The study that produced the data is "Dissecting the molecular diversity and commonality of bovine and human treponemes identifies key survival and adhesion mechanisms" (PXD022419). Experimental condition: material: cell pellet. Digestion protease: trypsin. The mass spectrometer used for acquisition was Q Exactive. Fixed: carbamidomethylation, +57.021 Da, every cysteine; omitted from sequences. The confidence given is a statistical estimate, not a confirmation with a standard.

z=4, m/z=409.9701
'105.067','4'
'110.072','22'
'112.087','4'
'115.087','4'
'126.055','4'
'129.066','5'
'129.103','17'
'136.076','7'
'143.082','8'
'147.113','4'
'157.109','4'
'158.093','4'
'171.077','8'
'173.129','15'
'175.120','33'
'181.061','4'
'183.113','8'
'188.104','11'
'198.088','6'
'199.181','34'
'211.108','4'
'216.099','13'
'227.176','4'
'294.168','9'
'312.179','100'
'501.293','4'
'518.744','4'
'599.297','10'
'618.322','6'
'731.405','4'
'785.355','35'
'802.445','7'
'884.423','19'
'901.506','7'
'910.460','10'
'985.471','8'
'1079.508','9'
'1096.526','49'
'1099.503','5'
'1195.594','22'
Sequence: LINTVADRVNNDHR (90%)
Modifications: none
Monoisotopic mass: 1635.8441 Da
Precursor mass error: +4.4 ppm
Intensity explained: 62%
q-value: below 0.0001
Observed mass: 1635.851 Da
Fragment annotation:
110.07 H immonium
112.09 R-NH3 immonium
157.11 y1-H2O
158.09 y1-NH3
175.12 y1
188.10 int(NT-CO)
198.09 int(NT-H2O)
199.18 a2
216.10 int(NT)
227.18 b2
294.17 y2-H2O
312.18 y2
910.46 y7
1079.51 y9-NH3
1096.53 y9
1195.59 y10
Probable second peptide in the scan: ISQVALDEARK, 3+, precursor 410.57. Ions: y1 147.11, y5 618.32, y6 731.41, y7 802.45, y8 901.51